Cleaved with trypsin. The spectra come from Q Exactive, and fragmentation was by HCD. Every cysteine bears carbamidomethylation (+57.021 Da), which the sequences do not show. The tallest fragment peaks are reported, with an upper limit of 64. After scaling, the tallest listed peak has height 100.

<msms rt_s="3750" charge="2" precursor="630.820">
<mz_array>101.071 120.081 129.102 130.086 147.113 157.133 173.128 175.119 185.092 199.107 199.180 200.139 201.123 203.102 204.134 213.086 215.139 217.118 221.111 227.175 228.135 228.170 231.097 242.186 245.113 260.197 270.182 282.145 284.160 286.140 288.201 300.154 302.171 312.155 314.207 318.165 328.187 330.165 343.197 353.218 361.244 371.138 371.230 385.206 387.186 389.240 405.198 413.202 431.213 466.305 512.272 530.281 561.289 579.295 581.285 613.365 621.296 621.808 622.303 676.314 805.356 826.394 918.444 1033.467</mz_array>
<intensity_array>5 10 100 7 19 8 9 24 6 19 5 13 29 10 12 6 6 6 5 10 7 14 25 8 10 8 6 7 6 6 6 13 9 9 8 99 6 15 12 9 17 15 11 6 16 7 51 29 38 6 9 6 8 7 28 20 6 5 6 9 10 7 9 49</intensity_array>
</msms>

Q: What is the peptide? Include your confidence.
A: VKDLEDGDLQ[Deamidated]K - highly likely, 90%; else VKDLEDGDQ[Deamidated]LK - less likely, 5%
These differ by one swap of neighbours.

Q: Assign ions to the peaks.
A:
mz,ion
147.113,y1
389.240,y3
561.289,y5
676.314,y6
805.356,y7
918.444,y8
1033.467,y9
581.285,y10^2
228.170,b2
343.197,b3
129.102,y1-H2O
130.086,y1-NH3
371.230,y3-H2O
284.160,b5-H2O^2
621.808,precursor-H2O^2
622.303,precursor-NH3^2

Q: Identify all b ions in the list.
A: b2 and b3.

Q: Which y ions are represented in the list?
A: y1, y3, y5, y6, y7, y8, y9 and y10.

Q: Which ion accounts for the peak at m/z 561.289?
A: m/z: 561.289 | Ion: y5 | Description: the last 5 residues (GDLQK), charge 1+

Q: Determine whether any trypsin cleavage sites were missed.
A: n = 1; after K2.